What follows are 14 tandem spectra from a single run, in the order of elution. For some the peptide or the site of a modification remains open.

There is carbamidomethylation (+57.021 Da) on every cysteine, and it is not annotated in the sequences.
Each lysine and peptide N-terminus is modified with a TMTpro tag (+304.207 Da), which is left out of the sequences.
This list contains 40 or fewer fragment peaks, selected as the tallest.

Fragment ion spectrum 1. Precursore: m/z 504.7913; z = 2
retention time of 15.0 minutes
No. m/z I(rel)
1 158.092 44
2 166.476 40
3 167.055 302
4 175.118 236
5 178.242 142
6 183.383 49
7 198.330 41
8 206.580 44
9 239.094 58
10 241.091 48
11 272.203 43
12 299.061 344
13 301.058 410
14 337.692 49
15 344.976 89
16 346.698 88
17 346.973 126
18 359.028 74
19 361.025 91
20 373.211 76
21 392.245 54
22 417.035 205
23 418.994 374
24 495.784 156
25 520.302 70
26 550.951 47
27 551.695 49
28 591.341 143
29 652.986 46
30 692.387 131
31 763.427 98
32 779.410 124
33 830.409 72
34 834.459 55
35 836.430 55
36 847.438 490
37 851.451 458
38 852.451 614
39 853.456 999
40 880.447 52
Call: no confident match
Neutral mass: 1007.568 Da

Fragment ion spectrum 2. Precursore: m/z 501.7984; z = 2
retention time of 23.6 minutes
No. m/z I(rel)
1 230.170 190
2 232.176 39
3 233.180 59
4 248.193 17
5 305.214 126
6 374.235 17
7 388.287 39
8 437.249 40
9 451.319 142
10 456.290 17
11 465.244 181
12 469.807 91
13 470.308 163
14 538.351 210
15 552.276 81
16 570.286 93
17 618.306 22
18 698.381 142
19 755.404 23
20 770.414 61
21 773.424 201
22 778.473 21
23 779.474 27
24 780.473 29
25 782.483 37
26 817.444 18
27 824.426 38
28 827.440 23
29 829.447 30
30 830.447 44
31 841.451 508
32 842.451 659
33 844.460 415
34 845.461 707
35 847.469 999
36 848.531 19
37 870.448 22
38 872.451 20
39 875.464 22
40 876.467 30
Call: no confident match
Neutral mass: 1001.582 Da

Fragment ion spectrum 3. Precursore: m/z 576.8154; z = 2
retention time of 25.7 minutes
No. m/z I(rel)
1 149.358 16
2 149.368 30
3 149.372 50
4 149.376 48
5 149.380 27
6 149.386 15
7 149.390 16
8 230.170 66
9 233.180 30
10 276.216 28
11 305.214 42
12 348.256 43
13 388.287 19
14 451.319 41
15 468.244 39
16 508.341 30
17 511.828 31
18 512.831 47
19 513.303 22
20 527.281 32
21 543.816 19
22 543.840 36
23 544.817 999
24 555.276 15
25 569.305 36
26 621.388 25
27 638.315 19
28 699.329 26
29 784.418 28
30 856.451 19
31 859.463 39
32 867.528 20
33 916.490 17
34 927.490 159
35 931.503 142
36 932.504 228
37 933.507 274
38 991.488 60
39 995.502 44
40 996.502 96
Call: no reliable match
Neutral mass: 1151.616 Da

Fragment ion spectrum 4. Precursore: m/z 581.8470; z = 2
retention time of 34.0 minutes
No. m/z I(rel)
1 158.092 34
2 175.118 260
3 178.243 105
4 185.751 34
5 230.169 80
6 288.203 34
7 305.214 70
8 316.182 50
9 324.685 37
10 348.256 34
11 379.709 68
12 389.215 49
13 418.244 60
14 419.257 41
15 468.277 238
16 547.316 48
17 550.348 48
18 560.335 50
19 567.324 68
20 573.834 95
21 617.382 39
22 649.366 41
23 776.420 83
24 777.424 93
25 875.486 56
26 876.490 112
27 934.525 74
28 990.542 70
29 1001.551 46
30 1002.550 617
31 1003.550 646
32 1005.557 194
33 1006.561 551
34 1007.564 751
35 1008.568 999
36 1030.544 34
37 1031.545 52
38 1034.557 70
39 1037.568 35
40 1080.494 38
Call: no peptide assigned
Neutral mass: 1161.679 Da

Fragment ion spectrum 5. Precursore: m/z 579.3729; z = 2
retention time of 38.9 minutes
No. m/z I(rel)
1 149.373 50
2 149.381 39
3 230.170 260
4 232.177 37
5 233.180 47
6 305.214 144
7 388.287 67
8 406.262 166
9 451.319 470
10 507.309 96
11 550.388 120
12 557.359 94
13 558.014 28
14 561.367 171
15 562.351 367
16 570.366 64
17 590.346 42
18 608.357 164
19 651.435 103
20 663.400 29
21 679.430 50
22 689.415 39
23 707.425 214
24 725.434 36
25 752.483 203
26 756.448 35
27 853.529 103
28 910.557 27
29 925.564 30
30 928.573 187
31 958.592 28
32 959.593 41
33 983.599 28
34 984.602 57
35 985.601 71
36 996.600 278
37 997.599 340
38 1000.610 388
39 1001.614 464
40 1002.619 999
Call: unknown
Neutral mass: 1156.731 Da

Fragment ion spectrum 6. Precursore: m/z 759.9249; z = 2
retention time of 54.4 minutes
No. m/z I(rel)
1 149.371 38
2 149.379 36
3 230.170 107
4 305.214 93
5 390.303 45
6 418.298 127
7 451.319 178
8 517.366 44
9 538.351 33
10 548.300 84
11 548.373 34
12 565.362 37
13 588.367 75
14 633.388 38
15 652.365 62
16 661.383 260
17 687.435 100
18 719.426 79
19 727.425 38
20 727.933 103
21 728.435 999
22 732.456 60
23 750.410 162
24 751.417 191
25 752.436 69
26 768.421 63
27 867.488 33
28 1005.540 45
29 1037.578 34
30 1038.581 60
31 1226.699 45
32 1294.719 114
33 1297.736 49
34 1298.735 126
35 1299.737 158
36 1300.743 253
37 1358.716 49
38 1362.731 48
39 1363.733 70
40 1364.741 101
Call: no reliable match
Neutral mass: 1517.835 Da

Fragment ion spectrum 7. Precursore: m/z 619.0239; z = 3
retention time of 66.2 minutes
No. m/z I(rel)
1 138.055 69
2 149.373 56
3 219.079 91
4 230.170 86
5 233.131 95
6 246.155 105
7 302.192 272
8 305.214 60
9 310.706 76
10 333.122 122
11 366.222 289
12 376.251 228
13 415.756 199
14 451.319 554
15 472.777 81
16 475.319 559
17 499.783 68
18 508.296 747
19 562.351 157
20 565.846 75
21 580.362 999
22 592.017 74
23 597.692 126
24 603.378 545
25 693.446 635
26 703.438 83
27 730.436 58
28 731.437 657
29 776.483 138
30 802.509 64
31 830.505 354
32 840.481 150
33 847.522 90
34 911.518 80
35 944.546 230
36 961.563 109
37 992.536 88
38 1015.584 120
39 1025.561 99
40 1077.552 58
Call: AVQQVNAM(ox)IEK
Confidence: 99%
PTMs: oxidation on M8
Elemental formula: C68[13C]14H141N17[15N]4O24S
Error: -1.7 ppm
Cleavages seen: 10 of 10
Taxon: Homo sapiens
Neutral mass: 1854.050 Da
Interpreted peaks: y2 = 580.36, b4 = 731.44, y3 = 693.45, b2 = 475.32, y1 = 451.32, b3 = 603.38, b5 = 830.51, b6 = 944.55, b1 = 376.25, y2-H2O = 562.35, y4 = 840.48, y4-CH4SO = 776.48, precursor-CH4SO+++ = 597.69, NAM(ox) internal = 333.12, b7 = 1015.58, y6-CH4SO = 961.56, y6 = 1025.56, AM(ox) internal = 219.08, y5-CH4SO = 847.52, a4 = 703.44, y5 = 911.52, a5 = 802.51, intact tag = 305.21

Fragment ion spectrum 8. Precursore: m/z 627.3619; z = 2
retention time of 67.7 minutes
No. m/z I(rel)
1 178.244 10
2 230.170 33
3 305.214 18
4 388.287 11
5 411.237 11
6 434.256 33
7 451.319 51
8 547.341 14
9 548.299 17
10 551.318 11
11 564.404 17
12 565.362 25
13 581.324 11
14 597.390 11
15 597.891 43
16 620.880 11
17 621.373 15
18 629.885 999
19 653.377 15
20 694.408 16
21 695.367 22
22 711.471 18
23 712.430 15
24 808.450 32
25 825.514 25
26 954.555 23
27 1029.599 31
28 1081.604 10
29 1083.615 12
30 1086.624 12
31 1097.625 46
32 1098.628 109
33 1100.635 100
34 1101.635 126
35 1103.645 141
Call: none found
Neutral mass: 1252.709 Da

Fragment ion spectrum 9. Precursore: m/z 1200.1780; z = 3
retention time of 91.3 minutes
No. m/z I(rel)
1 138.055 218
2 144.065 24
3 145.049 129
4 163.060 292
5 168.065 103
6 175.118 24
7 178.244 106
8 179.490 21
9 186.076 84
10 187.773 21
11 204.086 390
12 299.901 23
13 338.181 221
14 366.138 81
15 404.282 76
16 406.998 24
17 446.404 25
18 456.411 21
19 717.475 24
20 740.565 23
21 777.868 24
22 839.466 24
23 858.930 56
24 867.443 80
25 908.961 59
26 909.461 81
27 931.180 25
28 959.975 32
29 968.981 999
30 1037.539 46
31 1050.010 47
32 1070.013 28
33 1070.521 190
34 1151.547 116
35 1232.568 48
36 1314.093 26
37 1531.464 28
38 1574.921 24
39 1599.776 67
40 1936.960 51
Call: not identified
Neutral mass: 3597.512 Da

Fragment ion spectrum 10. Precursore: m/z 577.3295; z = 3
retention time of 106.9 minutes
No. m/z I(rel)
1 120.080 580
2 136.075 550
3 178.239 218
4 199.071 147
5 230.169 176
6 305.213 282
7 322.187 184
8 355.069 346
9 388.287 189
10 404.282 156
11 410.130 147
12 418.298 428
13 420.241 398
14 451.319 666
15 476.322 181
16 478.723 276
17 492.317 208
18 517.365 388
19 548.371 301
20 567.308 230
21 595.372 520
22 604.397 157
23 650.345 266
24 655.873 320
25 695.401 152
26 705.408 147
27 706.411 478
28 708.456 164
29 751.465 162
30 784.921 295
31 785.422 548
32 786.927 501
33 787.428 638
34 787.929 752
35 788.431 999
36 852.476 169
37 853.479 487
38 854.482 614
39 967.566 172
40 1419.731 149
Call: unknown
Neutral mass: 1728.967 Da

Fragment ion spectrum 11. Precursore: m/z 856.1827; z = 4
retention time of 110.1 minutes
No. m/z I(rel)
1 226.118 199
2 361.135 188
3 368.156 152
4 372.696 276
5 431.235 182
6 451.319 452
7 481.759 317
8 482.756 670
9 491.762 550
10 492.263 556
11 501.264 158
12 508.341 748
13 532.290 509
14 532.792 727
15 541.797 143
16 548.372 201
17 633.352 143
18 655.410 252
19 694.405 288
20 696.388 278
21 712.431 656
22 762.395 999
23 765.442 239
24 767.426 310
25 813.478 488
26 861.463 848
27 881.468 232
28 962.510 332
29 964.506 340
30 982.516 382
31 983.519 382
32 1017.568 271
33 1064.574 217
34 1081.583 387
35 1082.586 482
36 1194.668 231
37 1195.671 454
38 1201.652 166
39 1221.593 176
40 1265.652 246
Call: SGPSEVTGSDASGPDPQLAVTM(ox)GFTGFGK
Confidence: 90%
PTMs: oxidation on M22
Elemental formula: C136[13C]14H235N33[15N]4O51S
Error: +0.4 ppm
Cleavages seen: 12 of 28
Taxon: Homo sapiens
Neutral mass: 3420.702 Da
Interpreted peaks: b5 = 762.40, b6 = 861.46, y2 = 508.34, y4 = 712.43, y5 = 813.48, y1 = 451.32, b7 = 962.51, y7 = 1017.57, y3 = 655.41, y9 = 1265.65, TGSD internal = 361.14, b10 = 1221.59, y9-CH4SO = 1201.65, b4 = 633.35

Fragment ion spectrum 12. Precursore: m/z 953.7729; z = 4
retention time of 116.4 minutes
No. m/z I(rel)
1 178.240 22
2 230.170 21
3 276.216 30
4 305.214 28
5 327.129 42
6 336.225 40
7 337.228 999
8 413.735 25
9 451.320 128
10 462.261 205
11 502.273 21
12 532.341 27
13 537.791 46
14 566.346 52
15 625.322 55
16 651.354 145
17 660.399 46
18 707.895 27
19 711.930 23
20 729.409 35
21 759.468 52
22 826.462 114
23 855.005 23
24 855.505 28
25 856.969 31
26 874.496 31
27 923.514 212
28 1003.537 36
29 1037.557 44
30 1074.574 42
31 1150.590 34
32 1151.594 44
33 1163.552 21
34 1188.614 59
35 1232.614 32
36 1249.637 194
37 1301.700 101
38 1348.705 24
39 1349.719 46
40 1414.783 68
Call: no reliable match
Neutral mass: 3811.062 Da

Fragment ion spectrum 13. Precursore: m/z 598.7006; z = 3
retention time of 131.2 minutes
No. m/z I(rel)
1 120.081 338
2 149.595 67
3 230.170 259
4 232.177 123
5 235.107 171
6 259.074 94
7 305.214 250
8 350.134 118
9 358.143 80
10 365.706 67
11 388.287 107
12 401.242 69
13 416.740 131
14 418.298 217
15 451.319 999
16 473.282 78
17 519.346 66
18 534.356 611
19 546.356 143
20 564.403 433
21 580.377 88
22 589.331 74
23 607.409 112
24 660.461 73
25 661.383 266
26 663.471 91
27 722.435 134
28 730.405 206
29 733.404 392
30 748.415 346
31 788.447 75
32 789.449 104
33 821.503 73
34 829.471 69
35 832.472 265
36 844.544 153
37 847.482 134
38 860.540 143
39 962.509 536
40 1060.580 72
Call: not identified
Neutral mass: 1793.080 Da

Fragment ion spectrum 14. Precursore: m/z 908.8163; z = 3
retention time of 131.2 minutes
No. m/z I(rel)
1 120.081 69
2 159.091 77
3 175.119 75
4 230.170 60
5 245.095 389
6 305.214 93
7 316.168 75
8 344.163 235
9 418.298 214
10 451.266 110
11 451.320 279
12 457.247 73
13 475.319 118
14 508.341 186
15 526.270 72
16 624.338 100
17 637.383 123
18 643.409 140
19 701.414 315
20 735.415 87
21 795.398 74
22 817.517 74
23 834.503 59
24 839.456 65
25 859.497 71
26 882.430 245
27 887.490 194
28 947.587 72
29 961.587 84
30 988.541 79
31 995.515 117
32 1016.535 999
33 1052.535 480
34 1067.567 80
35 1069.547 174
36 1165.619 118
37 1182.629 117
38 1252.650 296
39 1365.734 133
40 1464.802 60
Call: LGPEWEPM(ox)VLSLGLSQTDIYR
Confidence: 99%
PTMs: oxidation on M8
Elemental formula: C117[13C]7H195N27[15N]2O37S
Error: +3.9 ppm
Cleavages seen: 15 of 20
Taxon: Homo sapiens
Neutral mass: 2723.427 Da
Interpreted peaks: b6 = 1016.54, y9 = 1052.54, PM(ox) internal = 245.10, b4 = 701.41, y11 = 1252.65, y7 = 882.43, PM(ox)V internal = 344.16, b1 = 418.30, b5 = 887.49, y12 = 1365.73, y10 = 1165.62, b2 = 475.32, y8 = 995.52, y3 = 451.27, intact tag = 305.21, a6 = 988.54, W immonium = 159.09, y1 = 175.12, y6 = 795.40, PM(ox)VL internal = 457.25, a5 = 859.50, y13 = 1464.80

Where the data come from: The origin of the sample is Homo sapiens. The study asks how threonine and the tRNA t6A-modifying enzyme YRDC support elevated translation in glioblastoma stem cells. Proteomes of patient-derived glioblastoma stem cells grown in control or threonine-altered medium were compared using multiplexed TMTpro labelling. Sample conditions: strain: GSC456; material: glioblastoma stem cells; health: glioblastoma; fraction: 04. The protein sample was treated with trypsin for digestion. The mass spectrometer used was Orbitrap Fusion Lumos, with HCD as the fragmentation method.